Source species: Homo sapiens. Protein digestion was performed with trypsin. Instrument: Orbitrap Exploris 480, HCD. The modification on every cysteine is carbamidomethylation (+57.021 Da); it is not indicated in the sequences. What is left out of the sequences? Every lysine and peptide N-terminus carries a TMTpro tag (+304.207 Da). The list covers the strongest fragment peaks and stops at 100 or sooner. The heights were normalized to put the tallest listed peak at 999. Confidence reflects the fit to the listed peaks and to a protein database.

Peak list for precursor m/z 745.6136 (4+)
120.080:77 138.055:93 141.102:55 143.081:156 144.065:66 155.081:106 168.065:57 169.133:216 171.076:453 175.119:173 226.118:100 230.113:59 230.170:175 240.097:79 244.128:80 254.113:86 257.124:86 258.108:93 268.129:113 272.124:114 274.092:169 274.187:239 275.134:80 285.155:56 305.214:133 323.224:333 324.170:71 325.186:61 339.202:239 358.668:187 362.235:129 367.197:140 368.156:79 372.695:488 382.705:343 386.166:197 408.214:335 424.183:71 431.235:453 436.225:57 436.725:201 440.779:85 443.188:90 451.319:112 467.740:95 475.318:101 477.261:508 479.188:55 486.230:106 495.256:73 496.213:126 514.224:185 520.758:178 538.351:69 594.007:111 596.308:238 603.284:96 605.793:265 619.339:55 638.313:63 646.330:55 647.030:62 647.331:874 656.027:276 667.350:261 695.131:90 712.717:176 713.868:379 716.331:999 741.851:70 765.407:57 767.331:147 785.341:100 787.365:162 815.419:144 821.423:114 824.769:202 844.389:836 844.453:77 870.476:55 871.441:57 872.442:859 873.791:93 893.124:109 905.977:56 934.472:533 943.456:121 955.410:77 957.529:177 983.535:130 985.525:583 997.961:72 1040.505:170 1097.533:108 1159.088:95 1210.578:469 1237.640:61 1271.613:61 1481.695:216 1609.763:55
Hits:
1) GDP(ox)GPAGLP(ox)GSQGAP(ox)GTP(ox)GPVGAP(ox)GDAGQR	moderate
Fragment assignments: 143.081 int(P(ox)G-CO) | 155.081 int(GP) | 171.076 int(P(ox)G) | 175.119 y1 | 226.118 int(GPA) | 240.097 int(P(ox)GS-H2O) | 254.113 int(P(ox)GT-H2O) | 257.124 int(QGA) | 258.108 int(P(ox)GS) | 268.129 int(P(ox)GP) | 272.124 int(P(ox)GT) | 305.214 whole tag | 325.186 int(PVGA) | 339.202 int(PAGL) | 358.668 y7(2+) | 362.235 b1 | 367.197 int(P(ox)GPV) | 386.166 int(P(ox)GSQ) | 431.235 y4 | 443.188 int(P(ox)GSQG) | 477.261 b2 | 495.256 int(P(ox)GPVGA) | 514.224 int(P(ox)GSQGA) | 520.758 y11(2+) | 603.284 y6 | 605.793 y13(2+) | 619.339 a4 | 647.331 b4 | 716.331 y7 | 787.365 y8 | 815.419 b6 | 844.389 y9 | 872.442 b7 | 943.456 y10 | 957.529 a8 | 985.525 b8 | 997.961 y22(2+) | 1040.505 y11 | 1097.533 y12 | 1210.578 y13 | 1481.695 y16 | 1609.763 y18